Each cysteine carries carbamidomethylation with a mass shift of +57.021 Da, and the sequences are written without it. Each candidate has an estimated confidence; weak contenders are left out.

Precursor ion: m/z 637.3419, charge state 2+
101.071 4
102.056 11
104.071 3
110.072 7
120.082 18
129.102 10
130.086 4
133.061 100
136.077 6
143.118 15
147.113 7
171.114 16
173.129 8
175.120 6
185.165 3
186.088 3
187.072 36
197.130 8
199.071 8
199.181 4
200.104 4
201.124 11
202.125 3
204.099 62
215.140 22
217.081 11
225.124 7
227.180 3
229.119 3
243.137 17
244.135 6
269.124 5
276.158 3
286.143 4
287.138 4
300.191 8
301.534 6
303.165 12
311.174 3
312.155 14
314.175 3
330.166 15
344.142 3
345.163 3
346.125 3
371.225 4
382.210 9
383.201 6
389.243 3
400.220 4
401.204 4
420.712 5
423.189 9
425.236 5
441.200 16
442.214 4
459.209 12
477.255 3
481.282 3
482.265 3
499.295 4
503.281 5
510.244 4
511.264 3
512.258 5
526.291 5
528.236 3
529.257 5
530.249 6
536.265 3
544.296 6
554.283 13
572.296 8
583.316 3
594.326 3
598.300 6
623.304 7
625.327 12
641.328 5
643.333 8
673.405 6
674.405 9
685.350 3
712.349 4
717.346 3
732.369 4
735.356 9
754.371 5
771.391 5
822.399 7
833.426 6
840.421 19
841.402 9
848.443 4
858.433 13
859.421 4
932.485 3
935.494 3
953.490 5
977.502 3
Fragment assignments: 133.061 [y1 +N] | 204.099 [y2 +A] | 303.165 [y3 +V] | 503.281 [y5 +SI] | 243.137 [b2 +EL] | 330.166 [b3 +S] | 459.209 [b4 +E] | 572.296 [b5 +I] | 643.333 [b6 +A] | 771.391 [b7 +Q] | 858.433 [b8 +S] | 186.088 [y2-H2O] | 187.072 [y2-NH3] | 286.143 [y3-NH3] | 685.350 [y7-NH3] | 225.124 [b2-H2O] | 312.155 [b3-H2O] | 441.200 [b4-H2O] | 554.283 [b5-H2O] | 625.327 [b6-H2O] | 754.371 [b7-NH3] | 840.421 [b8-H2O] | 841.402 [b8-NH3] | 953.490 [b9-H2O] | 102.056 [a1] | 215.140 [a2] | 544.296 [a5] | 143.118 [int VA-CO] | 171.114 [int VA] | 173.129 [int LS-CO] | 199.071 [int SE-H2O] | 200.104 [int AQ] | 201.124 [int LS] | 217.081 [int SE] | 269.124 [int AQS-H2O] | 287.138 [int AQS] | 300.191 [int SIV] | 314.175 [int EIA] | 400.220 [int IAQS] | 401.204 [int SEIA] | 101.071 [imm Q] | 202.125 [int LS iso1]
Putative peptide: ELSEIAQSIVAN - near certain
Chemical formula: C54H92N14O21
Error: +10.3 ppm
Matched intensity: 65%
Neutral mass: 1272.669 Da
Termini: one end was not made by the enzyme
Residues whose order the peaks leave open: E1-L2

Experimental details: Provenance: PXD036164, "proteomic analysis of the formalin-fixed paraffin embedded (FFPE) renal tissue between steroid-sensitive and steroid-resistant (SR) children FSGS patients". Sample species: Homo sapiens. The sample: material: kidney biopsy, formalin-fixed paraffin-embedded; clinical group: focal segmental glomerulosclerosis (children). Cleaved with trypsin. Instrument: Q Exactive HF (fragmentation by HCD).